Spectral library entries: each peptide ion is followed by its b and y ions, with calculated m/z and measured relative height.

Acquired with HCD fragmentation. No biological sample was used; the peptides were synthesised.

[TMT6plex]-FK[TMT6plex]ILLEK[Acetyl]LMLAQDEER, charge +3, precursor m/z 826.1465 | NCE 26
(175.119, 27%) "y1"
(304.162, 21%) "y2"
(367.752, 7%) "b2^2+"
(424.294, 10%) "b3^2+"
(433.204, 27%) "y3"
(480.836, 32%) "b4^2+"
(537.378, 31%) "b5^2+"
(548.231, 13%) "y4"
(601.899, 35%) "b6^2+"
(676.290, 21%) "y5"
(686.952, 83%) "b7^2+"
(743.494, 100%) "b8^2+"
(747.327, 51%) "y6"
(809.014, 77%) "b9^2+"
(860.411, 34%) "y7"
(865.556, 45%) "b10^2+"
(901.075, 27%) "b11^2+"
(965.104, 10%) "b12^2+"
(991.451, 42%) "y8"
(1022.618, 10%) "b13^2+"
(1104.535, 23%) "y9"
(1403.683, 9%) "y11"
(1516.768, 7%) "y12"

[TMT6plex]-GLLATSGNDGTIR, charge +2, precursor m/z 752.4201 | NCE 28
(175.119, 20%) "y1"
(287.192, 9%) "b1"
(288.203, 1%) "y2"
(400.276, 25%) "b2"
(446.272, 100%) "y4"
(513.360, 28%) "b3"
(561.299, 2%) "y5"
(584.397, 21%) "b4"
(685.445, 12%) "b5"
(732.363, 6%) "y7"
(772.477, 7%) "b6"
(819.396, 8%) "y8"
(829.498, 4%) "b7"
(920.443, 16%) "y9"
(943.541, 3%) "b8"
(991.480, 20%) "y10"
(1058.568, 63%) "b9"
(1104.564, 19%) "y11"
(1216.637, 6%) "b11"
(1217.648, 6%) "y12"
(1329.721, 8%) "b12"

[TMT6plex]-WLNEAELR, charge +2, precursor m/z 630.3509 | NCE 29
(175.119, 23%) "y1"
(288.203, 100%) "y2"
(416.250, 14%) "b1"
(417.246, 3%) "y3"
(488.283, 21%) "y4"
(529.334, 8%) "b2"
(643.377, 5%) "b3"
(731.368, 6%) "y6"
(772.419, 25%) "b4"
(843.456, 7%) "b5"
(844.452, 17%) "y7"
(972.499, 77%) "b6"
(1085.583, 14%) "b7"

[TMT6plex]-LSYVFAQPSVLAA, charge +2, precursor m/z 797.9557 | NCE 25
(161.092, 2%) "y2"
(274.176, 6%) "y3"
(557.329, 20%) "y6"
(593.350, 3%) "b3"
(685.388, 2%) "y7"
(692.418, 21%) "b4"
(839.486, 20%) "b5"
(910.524, 23%) "b6"
(1038.582, 100%) "b7"
(1222.667, 3%) "b9"
(1321.735, 6%) "b10"

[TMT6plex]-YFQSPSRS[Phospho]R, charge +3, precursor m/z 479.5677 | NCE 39
(175.119, 64%) "y1"
(393.234, 92%) "b1"
(540.302, 100%) "b2"
(548.293, 4%) "b7^2+"
(668.361, 47%) "b3"
(755.393, 15%) "b4"

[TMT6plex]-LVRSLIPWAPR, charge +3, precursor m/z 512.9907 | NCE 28
(175.119, 18%) "y1"
(272.172, 10%) "y2"
(299.716, 39%) "b3^2+"
(313.674, 73%) "y5^2+"
(343.232, 13%) "b4^2+"
(399.774, 12%) "b5^2+"
(442.323, 20%) "b2"
(456.316, 64%) "b6^2+"
(504.842, 16%) "b7^2+"
(529.288, 14%) "y4"
(597.882, 32%) "b8^2+"
(626.341, 100%) "y5"
(633.400, 94%) "b9^2+"
(681.927, 11%) "b10^2+"
(852.509, 9%) "y7"
(911.624, 9%) "b6"
(939.541, 10%) "y8"

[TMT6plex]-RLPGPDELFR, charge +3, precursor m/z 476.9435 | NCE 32
(175.119, 45%) "y1"
(193.639, 18%) "b1^2+"
(250.181, 6%) "b2^2+"
(298.708, 2%) "b3^2+"
(322.187, 8%) "y2"
(327.218, 10%) "b4^2+"
(375.745, 3%) "b5^2+"
(386.271, 5%) "b1"
(388.701, 30%) "y6^2+"
(433.258, 100%) "b6^2+"
(435.271, 21%) "y3"
(465.738, 13%) "y8^2+"
(497.780, 73%) "b7^2+"
(499.355, 2%) "b2"
(522.280, 2%) "y9^2+"
(554.322, 63%) "b8^2+"
(564.314, 54%) "y4"
(627.856, 33%) "b9^2+"
(653.430, 2%) "b4"
(679.341, 24%) "y5"
(776.394, 28%) "y6"
(833.415, 21%) "y7"
(865.509, 1%) "b6"
(930.468, 14%) "y8"
(994.552, 3%) "b7"
(1043.552, 2%) "y9"
(1107.636, 3%) "b8"